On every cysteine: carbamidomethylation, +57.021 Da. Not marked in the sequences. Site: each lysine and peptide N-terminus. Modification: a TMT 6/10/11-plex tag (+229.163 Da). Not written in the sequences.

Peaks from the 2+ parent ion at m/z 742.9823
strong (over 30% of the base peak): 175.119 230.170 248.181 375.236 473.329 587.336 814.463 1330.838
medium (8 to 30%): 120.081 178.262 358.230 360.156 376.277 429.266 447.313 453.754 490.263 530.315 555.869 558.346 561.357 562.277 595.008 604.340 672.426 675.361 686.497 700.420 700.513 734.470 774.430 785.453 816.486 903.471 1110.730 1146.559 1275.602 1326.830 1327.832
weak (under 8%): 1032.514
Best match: IKPGETILR
Match confidence: likely
Close rivals: KIPTPTTLR, long shot
Another sequence also explains some of the peaks.
Neutral mass: 1483.950 Da
Annotated peaks (first sequence):
mz,ion
230.170,cleaved tag
175.119,y1
734.470,precursor-NH3^2
785.453,y7
700.513,b2

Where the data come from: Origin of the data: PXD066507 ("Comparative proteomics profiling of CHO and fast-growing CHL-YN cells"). The specimen is from Cricetulus griseus. The sample: tmt channels: CHO-K1-IgG cells, CHL-YN-IgG cells, lung tissue (triplicates); fraction: 24. Protease used: trypsin. Acquired on Orbitrap Fusion Lumos with HCD.